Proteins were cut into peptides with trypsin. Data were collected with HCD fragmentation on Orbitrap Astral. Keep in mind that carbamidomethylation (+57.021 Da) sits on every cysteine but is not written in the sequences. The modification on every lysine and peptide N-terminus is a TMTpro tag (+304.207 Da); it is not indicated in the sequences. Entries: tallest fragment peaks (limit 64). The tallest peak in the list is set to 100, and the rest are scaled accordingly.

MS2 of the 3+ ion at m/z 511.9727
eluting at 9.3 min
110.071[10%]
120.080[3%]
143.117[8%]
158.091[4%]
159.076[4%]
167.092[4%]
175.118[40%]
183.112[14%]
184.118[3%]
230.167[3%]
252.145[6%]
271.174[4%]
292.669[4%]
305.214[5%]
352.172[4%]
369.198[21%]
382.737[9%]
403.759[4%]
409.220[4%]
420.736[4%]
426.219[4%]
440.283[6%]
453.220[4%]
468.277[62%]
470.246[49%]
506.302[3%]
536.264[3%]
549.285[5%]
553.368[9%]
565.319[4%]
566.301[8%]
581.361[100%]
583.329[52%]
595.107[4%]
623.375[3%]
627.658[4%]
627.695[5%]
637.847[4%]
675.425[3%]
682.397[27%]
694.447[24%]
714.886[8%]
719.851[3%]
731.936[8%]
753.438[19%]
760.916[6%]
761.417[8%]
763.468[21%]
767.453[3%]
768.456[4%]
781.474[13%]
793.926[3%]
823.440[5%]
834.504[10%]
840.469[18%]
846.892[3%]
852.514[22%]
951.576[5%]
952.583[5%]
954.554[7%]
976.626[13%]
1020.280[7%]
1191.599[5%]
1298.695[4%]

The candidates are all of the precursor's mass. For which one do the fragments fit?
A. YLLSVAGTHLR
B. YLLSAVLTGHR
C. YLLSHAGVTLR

Selected: B, YLLSAVLTGHR.

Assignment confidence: confident
Fragment assignments: 110.071 -> Imm-H, 158.091 -> y1-NH3, 159.076 -> internal-SA, 175.118 -> y1, 305.214 -> cleaved tag, 352.172 -> y3-NH3, 369.198 -> y3, 409.220 -> internal-LTGH, 420.736 -> y8++, 440.283 -> a1, 453.220 -> y4-NH3, 468.277 -> b1, 470.246 -> y4, 506.302 -> parent-NH3+++, 553.368 -> a2, 565.319 -> y5-H2O, 566.301 -> y5-NH3, 581.361 -> b2, 583.329 -> y5, 682.397 -> y6, 694.447 -> b3, 753.438 -> y7, 763.468 -> b4-H2O, 767.453 -> parent++, 781.474 -> b4, 823.440 -> y8-NH3, 834.504 -> b5-H2O, 840.469 -> y8, 852.514 -> b5, 951.576 -> b6, 952.583 -> b6 iso1